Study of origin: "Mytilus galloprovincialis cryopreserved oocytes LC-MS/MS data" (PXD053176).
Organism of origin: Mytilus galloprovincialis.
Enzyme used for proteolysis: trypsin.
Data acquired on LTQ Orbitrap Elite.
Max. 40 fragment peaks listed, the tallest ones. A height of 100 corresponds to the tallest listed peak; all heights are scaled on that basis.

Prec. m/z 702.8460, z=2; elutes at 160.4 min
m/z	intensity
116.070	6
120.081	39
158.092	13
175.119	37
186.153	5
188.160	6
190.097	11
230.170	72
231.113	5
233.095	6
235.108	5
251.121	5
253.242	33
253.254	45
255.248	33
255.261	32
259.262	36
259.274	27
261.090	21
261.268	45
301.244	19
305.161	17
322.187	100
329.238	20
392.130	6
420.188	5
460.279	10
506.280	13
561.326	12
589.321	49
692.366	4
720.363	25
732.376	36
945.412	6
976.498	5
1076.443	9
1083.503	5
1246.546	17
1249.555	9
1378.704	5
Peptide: (tmt)-VMEMFTDFR (prob. 99%)
Calculated mass: 1403.6780 Da | Precursor mass error: -0.4 ppm | Measured neutral mass: 1403.677 Da
Annotated peaks:
116.070	6	n/a
120.081	39	immonium F
158.092	13	y1-NH3
175.119	37	y1
186.153	5	n/a
188.160	6	n/a
190.097	11	n/a
230.170	72	tag ion
231.113	5	n/a
233.095	6	internal-ME-CO
235.108	5	n/a
251.121	5	n/a
253.242	33	n/a
253.254	45	n/a
255.248	33	n/a
255.261	32	n/a
259.262	36	n/a
259.274	27	n/a
261.090	21	internal-ME
261.268	45	n/a
301.244	19	a1
305.161	17	y2-NH3
322.187	100	y2
329.238	20	b1
392.130	6	internal-MEM
420.188	5	y3-NH3
460.279	10	b2
506.280	13	n/a
561.326	12	a3
589.321	49	b3
692.366	4	a4
720.363	25	b4
732.376	36	n/a
945.412	6	y7
976.498	5	n/a
1076.443	9	y8
1083.503	5	b7
1246.546	17	n/a
1249.555	9	n/a
1378.704	5	n/a